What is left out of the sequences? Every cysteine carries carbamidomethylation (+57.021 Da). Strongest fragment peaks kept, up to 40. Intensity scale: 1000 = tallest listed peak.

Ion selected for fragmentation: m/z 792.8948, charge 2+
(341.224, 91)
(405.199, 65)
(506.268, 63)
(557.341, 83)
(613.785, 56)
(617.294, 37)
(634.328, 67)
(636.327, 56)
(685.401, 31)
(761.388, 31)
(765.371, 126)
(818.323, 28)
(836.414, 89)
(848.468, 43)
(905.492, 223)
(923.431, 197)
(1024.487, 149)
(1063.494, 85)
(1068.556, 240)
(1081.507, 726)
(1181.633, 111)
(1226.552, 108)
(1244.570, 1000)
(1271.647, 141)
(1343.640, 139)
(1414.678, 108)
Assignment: AVAVYGTSAMQEMVK
How sure: very high, 99%
Modified residues: none
Calculated monoisotopic mass: 1583.7688 Da
Precursor error: +4.0 ppm
Cleavages seen: 10 of 14
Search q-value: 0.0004
Order not fixed by the main ion series: A1-V2, E12-K15
Interpreted peaks: 341.224 b4; 506.268 y4; 613.785 y11-H2O++; 617.294 y5-NH3; 634.328 y5; 765.371 y6; 836.414 y7; 923.431 y8; 1024.487 y9; 1063.494 y10-H2O; 1081.507 y10; 1226.552 y11-H2O; 1244.570 y11; 1343.640 y12; 1414.678 y13

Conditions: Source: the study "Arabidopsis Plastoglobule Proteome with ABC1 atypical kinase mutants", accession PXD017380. organism=Arabidopsis thaliana. Sample details: strain: Col-0; time: 2.5 weeks growth; medium: soil, 16 hour photoperiod. For digestion, trypsin was used. Instrument of acquisition: Q Exactive.